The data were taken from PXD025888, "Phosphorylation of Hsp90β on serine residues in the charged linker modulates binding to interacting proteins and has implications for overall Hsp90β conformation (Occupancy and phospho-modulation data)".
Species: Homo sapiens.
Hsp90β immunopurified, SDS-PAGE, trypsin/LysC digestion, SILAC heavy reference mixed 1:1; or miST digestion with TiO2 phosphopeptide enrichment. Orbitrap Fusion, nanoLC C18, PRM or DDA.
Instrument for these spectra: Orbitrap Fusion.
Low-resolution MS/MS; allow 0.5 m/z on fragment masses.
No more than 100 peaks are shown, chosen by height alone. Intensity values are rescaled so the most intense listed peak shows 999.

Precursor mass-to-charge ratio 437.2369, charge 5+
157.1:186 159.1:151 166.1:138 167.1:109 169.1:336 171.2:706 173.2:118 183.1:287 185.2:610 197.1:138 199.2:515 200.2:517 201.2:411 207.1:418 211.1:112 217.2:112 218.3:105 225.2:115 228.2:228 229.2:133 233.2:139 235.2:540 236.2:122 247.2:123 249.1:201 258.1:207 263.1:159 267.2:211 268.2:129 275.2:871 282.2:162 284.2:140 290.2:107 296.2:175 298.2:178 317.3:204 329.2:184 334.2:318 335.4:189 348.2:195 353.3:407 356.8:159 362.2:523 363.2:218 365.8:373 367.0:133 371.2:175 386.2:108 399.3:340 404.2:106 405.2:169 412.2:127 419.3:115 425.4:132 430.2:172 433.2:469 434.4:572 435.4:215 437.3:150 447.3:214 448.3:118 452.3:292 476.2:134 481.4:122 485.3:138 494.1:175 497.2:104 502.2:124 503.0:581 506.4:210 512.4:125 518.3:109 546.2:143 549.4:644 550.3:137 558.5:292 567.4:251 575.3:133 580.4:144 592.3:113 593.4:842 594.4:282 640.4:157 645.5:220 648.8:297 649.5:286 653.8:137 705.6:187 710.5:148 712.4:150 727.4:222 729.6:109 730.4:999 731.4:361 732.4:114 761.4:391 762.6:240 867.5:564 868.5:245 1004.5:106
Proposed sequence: VVYALLNLYEHHHSAHLR[+10.0083] [99%]
Modifications: a heavy SILAC label on R18
Formula: C94[13C]6H150N26[15N]4O25
Calculated monoisotopic mass: 2181.1471 Da
Error: +0.5 ppm
Share of listed intensity explained: 33%
Backbone bonds with an ion: 12 of 17
Protein match: Lanosterol synthase (LSS, P48449)
Organism: Homo sapiens
Fragment annotation:
ion	m/z
y6	730.4
y5	593.4
a2	171.2
y1	185.2
y7	867.5
b3	362.2
b2	199.2
b4 or y10+++	433.2
y6++	365.8
y6 isotope	731.4
a3	334.2
y10++	648.8
y5 isotope	594.4
y9++	567.4
y7 isotope	868.5
y4	506.4
y11++	705.6
y2	298.2
y6-H2O	712.4
y5-H2O	575.3
y8	1004.5